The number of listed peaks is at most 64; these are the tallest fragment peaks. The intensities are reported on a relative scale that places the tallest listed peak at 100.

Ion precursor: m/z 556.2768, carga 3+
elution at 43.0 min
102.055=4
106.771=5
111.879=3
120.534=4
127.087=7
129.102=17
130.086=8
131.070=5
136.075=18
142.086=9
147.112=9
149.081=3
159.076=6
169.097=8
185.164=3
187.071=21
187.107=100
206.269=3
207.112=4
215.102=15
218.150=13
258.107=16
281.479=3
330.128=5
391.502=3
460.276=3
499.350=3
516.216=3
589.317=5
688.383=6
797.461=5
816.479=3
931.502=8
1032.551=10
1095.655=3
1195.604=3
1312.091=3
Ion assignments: 147.112 y1; 218.150 y2; 460.276 y4; 589.317 y5; 688.383 y6; 816.479 y7; 931.502 y8; 1032.551 y9; 1195.604 y10; 215.102 b2; 330.128 b3; 129.102 y1-H2O; 130.086 y1-NH3; 187.107 a2; 159.076 int. DA-CO; 187.071 int. DA; 258.107 int. DAA; 102.055 imm. E; 136.075 imm. Y
Shortlist:
- DVDAAYTN[+0.9840]KVELEAK 0.99
PTMs: deamidation on N8 | Molecular formula: C72H115N17O28 | Theoretical neutral mass: 1665.8097 Da | Error: -0.7 ppm | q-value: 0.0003 | Organism: Mus musculus | Observed mass: 1665.809 Da

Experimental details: organism=Mus musculus. Sample conditions: strain: Fh1-/- clone 1 cell line; material: cells; genotype: Fh1 knockout; time: 48 hours culture; extract: RIME immunoprecipitation, on-bead tryptic digest. Enzyme used for proteolysis: trypsin. Data were collected with HCD fragmentation on Q Exactive HF.